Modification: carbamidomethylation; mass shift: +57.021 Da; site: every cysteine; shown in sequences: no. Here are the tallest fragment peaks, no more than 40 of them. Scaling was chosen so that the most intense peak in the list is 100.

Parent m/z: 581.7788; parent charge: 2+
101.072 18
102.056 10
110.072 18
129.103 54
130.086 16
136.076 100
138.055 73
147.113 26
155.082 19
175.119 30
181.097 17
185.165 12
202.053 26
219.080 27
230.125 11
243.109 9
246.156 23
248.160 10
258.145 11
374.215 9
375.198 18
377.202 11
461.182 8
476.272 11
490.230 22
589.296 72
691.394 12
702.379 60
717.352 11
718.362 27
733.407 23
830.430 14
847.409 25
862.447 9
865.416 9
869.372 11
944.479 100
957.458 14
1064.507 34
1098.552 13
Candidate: AM[Oxidation]NQIVDEAR
Confidence: high, 99%
Chemical formula: C46H79N15O18S; Precursor mass error: -1.5 ppm; Backbone bonds with an ion: 8 of 9; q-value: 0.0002; Precursor neutral mass: 1161.543 Da
Peak annotations:
175.119	y1+
246.156	y2+
375.198	y3+
490.230	y4+
589.296	y5+
702.379	y6+
830.430	y7+
944.479	y8+
219.080	b2+
461.182	b4+
155.082	b2-CH4SO+
101.072	immonium Q
102.056	immonium E

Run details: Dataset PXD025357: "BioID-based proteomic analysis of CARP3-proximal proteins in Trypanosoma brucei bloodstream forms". Material from Trypanosoma brucei was analysed. Digestion: trypsin. Acquired on Q Exactive. Note that fragments of known charge are reported as if singly charged.